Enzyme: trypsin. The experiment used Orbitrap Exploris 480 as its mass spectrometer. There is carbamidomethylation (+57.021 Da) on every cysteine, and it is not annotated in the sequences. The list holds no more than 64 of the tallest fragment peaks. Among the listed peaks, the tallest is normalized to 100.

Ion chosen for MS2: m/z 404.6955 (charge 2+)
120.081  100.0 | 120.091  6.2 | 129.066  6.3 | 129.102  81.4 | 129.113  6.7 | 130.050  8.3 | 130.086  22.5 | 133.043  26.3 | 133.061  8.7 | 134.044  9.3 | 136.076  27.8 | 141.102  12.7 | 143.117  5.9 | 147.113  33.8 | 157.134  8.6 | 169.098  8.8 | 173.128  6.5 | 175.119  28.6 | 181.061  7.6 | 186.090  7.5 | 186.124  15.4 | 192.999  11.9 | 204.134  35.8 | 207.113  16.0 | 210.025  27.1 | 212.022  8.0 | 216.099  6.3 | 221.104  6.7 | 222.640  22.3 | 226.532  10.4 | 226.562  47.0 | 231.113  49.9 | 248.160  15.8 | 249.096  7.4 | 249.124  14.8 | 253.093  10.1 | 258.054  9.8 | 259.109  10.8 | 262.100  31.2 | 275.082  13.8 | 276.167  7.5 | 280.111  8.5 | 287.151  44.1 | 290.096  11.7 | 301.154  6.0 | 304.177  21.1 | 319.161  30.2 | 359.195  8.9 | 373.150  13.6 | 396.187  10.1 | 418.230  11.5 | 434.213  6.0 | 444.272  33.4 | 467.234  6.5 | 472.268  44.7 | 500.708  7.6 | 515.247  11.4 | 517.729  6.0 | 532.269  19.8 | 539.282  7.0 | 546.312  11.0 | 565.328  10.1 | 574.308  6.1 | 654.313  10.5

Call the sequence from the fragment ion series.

In neutral form, the 2+ precursor at m/z 404.6955 has a mass of 807.376 Da.

Take water plus a proton (19.018) as the start and read the y series from the C-terminus:
y1 147.113: +128.095 = K
y2 204.134: +57.021 = G
y3 319.161: +115.027 = D
y4 418.230: +99.069 = V
y5 532.269: +114.039 = N
Remainder from the last y ion to MH+: 276.11 = a gap, perhaps E + F

What the steps support is (276.11 Da)NVDGK; they leave the rest open.

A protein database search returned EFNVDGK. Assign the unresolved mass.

- EF: calculated 276.111, observed 276.11
Total: 807.376 Da calculated, 807.376 Da from the precursor.

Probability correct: 0.99
Annotation:
Imm-F: 120.081
y_1-H2O: 129.102
y_1-NH3: 130.086
y_1: 147.113
y_2-H2O: 186.124
y_2: 204.134
a_2: 249.124
b_2-H2O: 259.109
y_3-H2O: 301.154
y_3: 319.161
b_3-H2O: 373.150
prec-NH3²⁺: 396.187
y_4: 418.230
y_5-NH3: 515.247
y_5: 532.269